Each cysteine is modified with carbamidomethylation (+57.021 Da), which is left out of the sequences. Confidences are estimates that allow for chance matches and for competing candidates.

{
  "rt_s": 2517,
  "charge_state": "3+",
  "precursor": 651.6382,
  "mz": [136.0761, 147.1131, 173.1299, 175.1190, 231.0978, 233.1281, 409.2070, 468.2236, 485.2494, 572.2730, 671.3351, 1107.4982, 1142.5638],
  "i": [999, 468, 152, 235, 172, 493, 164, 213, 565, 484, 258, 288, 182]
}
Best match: NKGGQPYTDGTYVYFDK
Posterior probability: 0.90
Formula: C89H125N21O29
Mass error: -1.2 ppm
Backbone bonds with an ion: 7 of 16
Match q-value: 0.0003
Observed mass: 1951.893 Da
Order taken from the database: N1-Q5, P6-T8, D9-G10, T11-Y12, F15-D16
Interpreted peaks: 147.1131: y_1, 409.2070: y_3, 572.2730: y_4, 671.3351: y_5, 468.2236: y_7^2+, 1107.4982: y_9, 485.2494: b_5, 136.0761: immonium Y

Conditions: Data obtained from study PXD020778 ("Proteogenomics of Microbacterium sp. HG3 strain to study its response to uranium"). Biological source: Microbacterium sp. Recorded for this sample: strain: HG3. Peptides were generated by digestion with trypsin. The instrument was Q Exactive HF.